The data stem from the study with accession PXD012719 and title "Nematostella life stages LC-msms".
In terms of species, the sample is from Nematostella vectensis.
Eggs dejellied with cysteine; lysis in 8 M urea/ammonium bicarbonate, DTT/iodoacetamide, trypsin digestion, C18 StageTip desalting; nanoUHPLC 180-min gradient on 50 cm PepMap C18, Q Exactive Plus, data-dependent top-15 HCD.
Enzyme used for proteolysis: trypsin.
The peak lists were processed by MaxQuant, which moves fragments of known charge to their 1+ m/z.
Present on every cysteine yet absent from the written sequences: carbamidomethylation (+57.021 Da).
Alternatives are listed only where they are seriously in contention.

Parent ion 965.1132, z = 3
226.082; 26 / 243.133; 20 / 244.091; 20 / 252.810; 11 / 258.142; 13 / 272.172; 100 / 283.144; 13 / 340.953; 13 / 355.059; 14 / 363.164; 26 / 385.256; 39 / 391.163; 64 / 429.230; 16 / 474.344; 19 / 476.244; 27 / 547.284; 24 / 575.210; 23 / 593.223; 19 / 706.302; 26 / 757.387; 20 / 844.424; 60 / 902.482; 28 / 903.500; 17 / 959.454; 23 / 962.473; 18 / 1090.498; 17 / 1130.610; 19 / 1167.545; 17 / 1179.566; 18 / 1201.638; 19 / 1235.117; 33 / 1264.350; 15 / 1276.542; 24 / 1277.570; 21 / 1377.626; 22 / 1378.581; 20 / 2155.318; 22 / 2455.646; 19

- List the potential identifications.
  [Acetyl]-SNFSDLLQQAEQLTADMDSGWELPR
Assignment confidence: 99%
Not ruled out: none

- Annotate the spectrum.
  272.172 -> y(2) | 385.256 -> y(3) | 757.387 -> y(6) | 844.424 -> y(7) | 959.454 -> y(8) | 1090.498 -> y(9) | 1276.542 -> y(11) | 1377.626 -> y(12) | 244.091 -> b(2) | 391.163 -> b(3) | 593.223 -> b(5) | 706.302 -> b(6) | 226.082 -> b(2)-H2O | 575.210 -> b(5)-H2O | 363.164 -> a(3) | 243.133 -> EL internal

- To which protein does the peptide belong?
  Nuclear pore protein (NEMVEDRAFT_v1g242660, A7S3U8), residues 2 to 26 (other genes whose proteins hold it: 1).

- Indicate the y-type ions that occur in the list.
  y2, y3, y6, y7, y8, y9, y11 and y12.

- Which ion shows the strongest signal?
  m/z 272.172 is identified as y(2), representing the last 2 residues (PR), charge 1+.